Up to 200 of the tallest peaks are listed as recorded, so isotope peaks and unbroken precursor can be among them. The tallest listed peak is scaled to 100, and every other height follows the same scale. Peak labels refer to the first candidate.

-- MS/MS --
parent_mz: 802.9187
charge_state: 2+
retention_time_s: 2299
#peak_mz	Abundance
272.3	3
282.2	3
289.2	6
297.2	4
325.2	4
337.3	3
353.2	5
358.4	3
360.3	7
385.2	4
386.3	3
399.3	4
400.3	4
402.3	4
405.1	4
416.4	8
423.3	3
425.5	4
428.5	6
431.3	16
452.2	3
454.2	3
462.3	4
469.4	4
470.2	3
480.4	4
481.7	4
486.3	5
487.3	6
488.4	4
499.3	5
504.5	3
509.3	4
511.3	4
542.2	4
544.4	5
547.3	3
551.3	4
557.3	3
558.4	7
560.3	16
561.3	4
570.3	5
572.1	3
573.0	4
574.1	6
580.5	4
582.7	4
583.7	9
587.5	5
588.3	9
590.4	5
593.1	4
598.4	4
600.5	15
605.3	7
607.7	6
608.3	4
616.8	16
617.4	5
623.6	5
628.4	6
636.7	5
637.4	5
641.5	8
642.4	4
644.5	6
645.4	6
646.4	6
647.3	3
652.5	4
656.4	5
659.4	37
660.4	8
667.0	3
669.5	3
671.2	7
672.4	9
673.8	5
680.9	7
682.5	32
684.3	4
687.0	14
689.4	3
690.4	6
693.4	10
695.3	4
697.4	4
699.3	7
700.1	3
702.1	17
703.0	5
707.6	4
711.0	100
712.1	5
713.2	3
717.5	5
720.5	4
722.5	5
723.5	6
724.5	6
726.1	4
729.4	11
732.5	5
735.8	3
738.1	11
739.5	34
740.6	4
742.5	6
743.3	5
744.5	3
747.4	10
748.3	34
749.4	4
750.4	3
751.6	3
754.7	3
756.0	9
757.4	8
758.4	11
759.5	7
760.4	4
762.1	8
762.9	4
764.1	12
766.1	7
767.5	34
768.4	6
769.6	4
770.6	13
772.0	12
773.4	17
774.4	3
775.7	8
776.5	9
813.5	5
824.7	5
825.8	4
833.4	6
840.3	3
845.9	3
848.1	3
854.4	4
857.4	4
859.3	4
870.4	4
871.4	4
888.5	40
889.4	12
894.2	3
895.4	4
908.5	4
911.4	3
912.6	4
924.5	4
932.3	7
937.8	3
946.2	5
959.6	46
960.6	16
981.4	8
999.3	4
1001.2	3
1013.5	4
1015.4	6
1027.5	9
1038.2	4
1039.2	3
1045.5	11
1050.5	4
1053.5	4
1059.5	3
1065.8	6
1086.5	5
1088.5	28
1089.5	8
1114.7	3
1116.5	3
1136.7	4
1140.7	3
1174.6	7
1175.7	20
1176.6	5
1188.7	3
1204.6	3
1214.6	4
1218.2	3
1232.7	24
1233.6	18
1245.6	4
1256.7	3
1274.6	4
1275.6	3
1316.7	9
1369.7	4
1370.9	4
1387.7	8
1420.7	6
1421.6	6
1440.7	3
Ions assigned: y3 +AAK = 289.2 | y4 +A = 360.3 | y5 +A = 431.3 | y6 +E = 560.3 | y7 +V = 659.4 | y9 +TK = 888.5 | y10 +A = 959.6 | y11 +E = 1088.5 | y12 +S = 1175.7 | y13 +G = 1232.7 | y13 2+ = 616.8 | y14 2+ +M = 682.5 | y15 +G = 1420.7 | y15 2+ = 711.0 | y16 2+ +L = 767.5 | b7 = 646.4 | b11 = 1045.5 | b12 +E = 1174.6 | b13 +A = 1245.6 | b14 +A = 1316.7 | b15 +A = 1387.7 | y7-H2O = 641.5 | y13-H2O = 1214.6 | y15-H2O 2+ = 702.1 | y16-H2O 2+ = 758.4 | b6-H2O = 499.3 | b8-H2O = 699.3 | b11-H2O = 1027.5 | b15-H2O = 1369.7 | b16-H2O = 1440.7 | a5 = 402.3 | y6 isotope = 561.3 | b7 isotope = 647.3 | y7 isotope = 660.4 | y9 isotope = 889.4 | y10 isotope = 960.6 | y11 isotope = 1089.5 | y12 isotope = 1176.6 | y13 isotope = 1233.6 | b15-H2O isotope = 1370.9 | y15 isotope = 1421.6
Leading candidate: ALGMGSEATKVEAAAAK 99%
Share of listed intensity explained: 42%
Residues the ladder does not order: T9-K10, A16-K17

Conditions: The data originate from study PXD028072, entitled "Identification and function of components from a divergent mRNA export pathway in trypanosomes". Sample source (organism): Trypanosoma cruzi Dm28c. Sample conditions: strain: Dm28c; genotype: wild type. Protein cleavage by trypsin. Spectra from LTQ Orbitrap XL ETD. Fragment m/z values are accurate only to about 0.5.